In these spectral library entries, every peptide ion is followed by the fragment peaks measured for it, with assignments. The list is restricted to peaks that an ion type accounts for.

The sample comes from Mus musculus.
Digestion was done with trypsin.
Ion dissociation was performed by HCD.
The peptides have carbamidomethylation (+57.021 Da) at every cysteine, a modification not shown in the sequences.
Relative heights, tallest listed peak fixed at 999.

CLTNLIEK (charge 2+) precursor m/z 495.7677
102.055 49 Imm-E
129.102 163 y1-H2O
130.086 126 y1-NH3
133.043 312 a1
147.113 223 y1
198.088 19 int. TN-H2O
199.180 28 int. LI-CO
200.139 20 int. NL-CO
215.139 30 int. LT
216.098 184 int. TN
227.175 19 int. LI
228.134 40 int. NL
243.134 23 int. IE
246.127 999 a2
258.145 191 y2-H2O
274.122 122 b2
276.156 164 y2
311.172 31 int. LTN-H2O
329.182 286 int. LTN
341.218 30 int. NLI
357.159 20 b3-H2O
375.170 47 b3
389.240 122 y3
442.266 73 int. LTNL
471.203 32 b4-H2O
472.185 33 b4-NH3
486.763 50 precursor-H2O++
489.212 33 b4
502.324 78 y4
574.302 19 a5
584.287 42 b5-H2O
585.269 48 b5-NH3
602.297 57 b5
616.367 86 y5
699.406 21 y6-H2O
717.415 528 y6
830.499 94 y7
Confidence: 99%

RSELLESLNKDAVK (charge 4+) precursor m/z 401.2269
102.055 247 Imm-E
129.102 288 y1-H2O
130.086 286 y1-NH3
147.113 416 y1
173.128 195 int. SL-CO
189.087 51 int. SE-CO
199.071 52 int. SE-H2O
201.123 41 int. SL
215.139 113 int. EL-CO
217.082 42 int. SE
226.130 27 b2-H2O
228.134 23 int. LN
243.134 76 int. EL
243.145 35 int. NK
244.140 99 b2
246.181 58 y2
312.155 30 int. SEL-H2O
315.166 25 int. SLN
317.218 93 y3
330.166 24 int. SEL
337.695 56 y6++
345.188 222 a3
358.172 29 int. NKD
373.183 999 b3
394.237 49 y7++
414.234 36 y4-H2O
429.209 36 int. NKDA
432.245 93 y4
437.753 182 y8++
458.272 233 a4
468.257 69 b4-H2O
486.267 832 b4
493.269 221 y9-H2O++
502.274 133 y9++
558.816 63 y10++
560.341 85 y5
571.356 72 a5
599.351 136 b5
657.357 35 y6-NH3
674.383 211 y6
728.393 45 b6
787.467 69 y7
874.499 107 y8
1003.542 32 y9
Confidence: 99%

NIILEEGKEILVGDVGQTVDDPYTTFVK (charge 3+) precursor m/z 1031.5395
101.071 75 Imm-Q
129.102 85 y1-H2O
130.086 77 y1-NH3
147.112 175 y1
186.087 107 int. GQ
200.139 999 a2
227.175 72 int. II
228.134 888 b2
246.181 103 y2
269.124 84 int. GQT-H2O
272.123 224 int. VGD
285.155 62 int. VGQ
287.134 87 int. GQT
329.145 54 int. GDVG
341.218 557 b3
385.208 97 int. LVGD
393.249 169 y3
454.302 136 b4
494.296 194 y4
583.344 105 b5
595.344 158 y5
626.859 73 b11++
709.353 57 int. PYTTFV
712.387 91 b6
855.459 966 y7
897.502 55 b8
970.486 269 y8
1026.541 361 b9
1085.513 579 y9
1139.628 458 b10
1184.580 397 y10
1252.713 286 b11
1285.629 381 y11
1351.781 166 b12
1396.657 57 y12-NH3
1413.683 57 y12
1414.692 58 y12 isotope
1453.690 81 y13-NH3
1470.708 345 y13
1523.828 137 b14
1524.832 155 b14 isotope
1741.828 84 y16
1742.828 102 y16 isotope
Confidence: 99%

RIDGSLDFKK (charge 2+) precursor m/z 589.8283
101.107 20 Imm-K
120.081 165 Imm-F
129.102 959 y1-H2O
130.086 124 y1-NH3
147.113 226 y1
257.197 28 y2-H2O
258.181 10 y2-NH3
270.192 16 b2
275.208 118 y2
276.170 125 int. FK
385.219 146 b3
422.276 168 y3
507.772 10 b9-H2O++
529.273 44 b5
537.302 15 y4
580.825 67 precursor-H2O++
581.319 64 precursor-NH3++
614.362 30 a6
642.356 65 b6
739.373 13 b7-H2O
740.357 78 b7-NH3
757.383 999 b7
794.440 43 y7
876.456 55 a8
886.440 14 b8-H2O
887.425 16 b8-NH3
904.452 367 b8
909.467 15 y8
1015.521 25 b9-NH3
1022.551 14 y9
1032.546 214 b9
Confidence: 99%